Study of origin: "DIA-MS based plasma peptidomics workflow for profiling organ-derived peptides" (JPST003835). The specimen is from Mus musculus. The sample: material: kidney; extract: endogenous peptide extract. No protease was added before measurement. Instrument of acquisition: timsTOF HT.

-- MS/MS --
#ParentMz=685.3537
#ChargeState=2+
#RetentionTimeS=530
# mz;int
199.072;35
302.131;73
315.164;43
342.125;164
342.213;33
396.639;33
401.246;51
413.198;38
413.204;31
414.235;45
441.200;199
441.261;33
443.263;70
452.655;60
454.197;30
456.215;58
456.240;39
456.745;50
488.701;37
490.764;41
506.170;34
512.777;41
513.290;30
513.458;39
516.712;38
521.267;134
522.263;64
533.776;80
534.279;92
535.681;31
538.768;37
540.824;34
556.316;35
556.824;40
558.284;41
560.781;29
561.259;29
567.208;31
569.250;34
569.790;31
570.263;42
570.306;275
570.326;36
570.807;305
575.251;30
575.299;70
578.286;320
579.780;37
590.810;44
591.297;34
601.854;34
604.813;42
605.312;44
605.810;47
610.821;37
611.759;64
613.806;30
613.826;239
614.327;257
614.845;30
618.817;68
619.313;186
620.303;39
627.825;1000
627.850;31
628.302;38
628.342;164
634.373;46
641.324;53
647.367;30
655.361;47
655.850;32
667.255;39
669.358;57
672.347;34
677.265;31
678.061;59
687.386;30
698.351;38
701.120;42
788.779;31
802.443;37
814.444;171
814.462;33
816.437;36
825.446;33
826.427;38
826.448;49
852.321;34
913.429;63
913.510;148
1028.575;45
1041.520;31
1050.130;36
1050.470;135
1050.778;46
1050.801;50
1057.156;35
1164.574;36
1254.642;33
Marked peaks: 1028.575 y9, 627.850 y11 2+, 342.125 b3, 441.200 b4, 569.250 b5, 913.429 b8, 1041.520 b9, 521.267 b9 2+, 578.286 b10 2+, 1254.642 b11, 627.825 b11 2+, 456.745 y8-NH3 2+, 570.306 y10-H2O 2+, 570.807 y10-NH3 2+, 618.817 b11-H2O 2+, 619.313 b11-NH3 2+, 413.204 a4, 342.213 int. KNV, 443.263 int. TKNV
Rank 1: DPEVQKDTKNVP
Conf.: 99%
Elemental formula: C58H96N16O22
Matched intensity: 42%
Backbone bonds with an ion: 8 of 11
From protein: Stress-70 protein, mitochondrial (Hspa9, P38647)
Protein's organism: Mus musculus